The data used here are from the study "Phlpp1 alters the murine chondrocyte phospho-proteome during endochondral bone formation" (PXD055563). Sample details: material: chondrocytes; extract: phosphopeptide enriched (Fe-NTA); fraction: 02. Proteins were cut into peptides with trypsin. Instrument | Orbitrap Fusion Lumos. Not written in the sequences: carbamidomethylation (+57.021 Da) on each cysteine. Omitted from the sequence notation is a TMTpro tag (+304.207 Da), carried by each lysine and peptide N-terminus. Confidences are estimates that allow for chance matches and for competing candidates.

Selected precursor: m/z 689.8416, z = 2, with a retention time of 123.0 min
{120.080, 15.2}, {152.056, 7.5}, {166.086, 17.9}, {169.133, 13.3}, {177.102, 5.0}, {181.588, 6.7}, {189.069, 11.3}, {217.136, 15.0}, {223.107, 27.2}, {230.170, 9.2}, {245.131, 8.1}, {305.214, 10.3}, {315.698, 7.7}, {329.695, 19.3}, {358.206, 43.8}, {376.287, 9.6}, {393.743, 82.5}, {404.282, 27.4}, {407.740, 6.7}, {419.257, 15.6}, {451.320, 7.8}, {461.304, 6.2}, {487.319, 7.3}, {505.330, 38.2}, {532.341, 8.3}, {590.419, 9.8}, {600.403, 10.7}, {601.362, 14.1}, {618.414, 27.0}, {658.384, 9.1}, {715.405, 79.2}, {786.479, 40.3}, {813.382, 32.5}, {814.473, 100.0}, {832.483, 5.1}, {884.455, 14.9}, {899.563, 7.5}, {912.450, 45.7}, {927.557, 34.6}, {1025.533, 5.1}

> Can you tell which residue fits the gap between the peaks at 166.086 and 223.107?
The gap equals 57.021 and corresponds to glycine (G), which has a residue mass of 57.021.

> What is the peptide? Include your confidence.
NLS(+79.97)GGVLMGF
P(correct): 99%
Alternatives: none found

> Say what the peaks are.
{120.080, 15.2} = immonium F, {152.056, 7.5} = ?, {166.086, 17.9} = y1, {169.133, 13.3} = ?, {177.102, 5.0} = ?, {181.588, 6.7} = ?, {189.069, 11.3} = internal-MG, {217.136, 15.0} = internal-LM-CO, {223.107, 27.2} = y2, {230.170, 9.2} = ?, {245.131, 8.1} = internal-LM, {305.214, 10.3} = whole tag, {315.698, 7.7} = ?, {329.695, 19.3} = ?, {358.206, 43.8} = ?, {376.287, 9.6} = ?, {393.743, 82.5} = ?, {404.282, 27.4} = ?, {407.740, 6.7} = ?, {419.257, 15.6} = b1, {451.320, 7.8} = ?, {461.304, 6.2} = ?, {487.319, 7.3} = ?, {505.330, 38.2} = ?, {532.341, 8.3} = b2, {590.419, 9.8} = ?, {600.403, 10.7} = ?, {601.362, 14.1} = b3-H3PO4, {618.414, 27.0} = ?, {658.384, 9.1} = b4-H3PO4, {715.405, 79.2} = b5-H3PO4, {786.479, 40.3} = ?, {813.382, 32.5} = b5, {814.473, 100.0} = b6-H3PO4, {832.483, 5.1} = ?, {884.455, 14.9} = a6, {899.563, 7.5} = ?, {912.450, 45.7} = b6, {927.557, 34.6} = b7-H3PO4, {1025.533, 5.1} = b7

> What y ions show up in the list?
y1 and y2.

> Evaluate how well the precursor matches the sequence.
The calculated m/z comes out at 689.8417, for an error of -0.1 ppm.

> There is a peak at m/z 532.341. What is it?
The ion observed at m/z 532.341 is b2. It represents the first 2 residues (NL), charge 1+.

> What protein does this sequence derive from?
DENN domain containing 4A (Dennd4a, E9Q8V6), residues 1034 to 1043.